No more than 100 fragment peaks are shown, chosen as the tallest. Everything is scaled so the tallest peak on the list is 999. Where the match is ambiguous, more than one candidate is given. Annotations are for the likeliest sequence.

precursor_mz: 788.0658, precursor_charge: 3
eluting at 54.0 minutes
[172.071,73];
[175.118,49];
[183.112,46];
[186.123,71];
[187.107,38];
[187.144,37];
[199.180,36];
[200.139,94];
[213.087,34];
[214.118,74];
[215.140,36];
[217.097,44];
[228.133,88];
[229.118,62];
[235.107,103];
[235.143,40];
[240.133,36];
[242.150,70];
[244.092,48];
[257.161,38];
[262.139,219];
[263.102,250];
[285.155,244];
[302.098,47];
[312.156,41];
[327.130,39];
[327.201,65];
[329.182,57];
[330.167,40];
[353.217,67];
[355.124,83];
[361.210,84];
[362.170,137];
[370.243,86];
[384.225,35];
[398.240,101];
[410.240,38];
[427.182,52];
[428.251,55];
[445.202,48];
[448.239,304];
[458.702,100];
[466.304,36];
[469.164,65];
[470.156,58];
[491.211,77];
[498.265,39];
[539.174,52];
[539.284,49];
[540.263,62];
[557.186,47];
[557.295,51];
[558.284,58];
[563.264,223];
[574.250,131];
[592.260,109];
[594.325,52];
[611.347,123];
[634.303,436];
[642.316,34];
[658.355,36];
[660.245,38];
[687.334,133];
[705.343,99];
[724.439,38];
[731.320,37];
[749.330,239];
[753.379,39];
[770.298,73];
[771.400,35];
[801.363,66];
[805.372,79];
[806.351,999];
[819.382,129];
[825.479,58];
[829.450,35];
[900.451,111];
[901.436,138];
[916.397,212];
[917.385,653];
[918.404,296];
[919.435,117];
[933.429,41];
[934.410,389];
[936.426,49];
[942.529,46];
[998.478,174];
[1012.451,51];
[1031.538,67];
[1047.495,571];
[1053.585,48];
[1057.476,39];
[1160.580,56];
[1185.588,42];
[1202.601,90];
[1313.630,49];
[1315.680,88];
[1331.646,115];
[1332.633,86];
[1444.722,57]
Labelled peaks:
172.071  internal GN
186.123  internal NV-CO
187.107  internal SV
187.144  internal TI-CO
200.139  internal IN-CO
214.118  internal NV
215.140  internal TI
228.133  internal IN
229.118  internal VE
235.107  a2
242.150  internal IQ
244.092  internal GN(+0.98)A
262.139  y2
263.102  b2
285.155  internal LGN
302.098  internal N(+0.98)AD
312.156  internal VET-H2O
327.201  internal INV
329.182  internal TIN
330.167  internal VET
361.210  y3
362.170  b3
384.225  internal NVLG
398.240  internal LGNI
428.251  internal TINV
448.239  y4
458.702  y9-H2O++
491.211  b4
563.264  y5
574.250  b5-H2O
592.260  b5
634.303  y6
687.334  b6-H2O
705.343  b6
731.320  y7-H2O
749.330  y7
806.351  y8
819.382  b7
900.451  b8-H2O
901.436  b8-NH3
916.397  y9-H2O
917.385  y9-NH3
934.410  y9
1031.538  b9
1047.495  y10
1160.580  y11
1202.601  b11
1313.630  y13-H2O
1315.680  b12
1331.646  y13
1444.722  y14
Sequences that fit: {"FDVETINVLGNIIQGN(+0.98)ADSVDK": "near certain"}
Formula: C102H164N26O38
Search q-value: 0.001
Source protein: Larval serum protein 2 (Lsp2, Q24388)
Position in protein: 345-366
Order not fixed by the main ion series: F1-D2, G10-N11, D21-K22

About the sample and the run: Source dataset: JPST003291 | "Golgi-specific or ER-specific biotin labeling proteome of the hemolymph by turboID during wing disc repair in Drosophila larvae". The sample is from Drosophila melanogaster. Sample details: material: larval hemolymph; genotype: fat body Mgat2-V5-TurboID (Golgi-targeted); treatment: wing disc ablation. The proteins underwent trypsin digestion. Instrument: Q Exactive; fragmentation: HCD.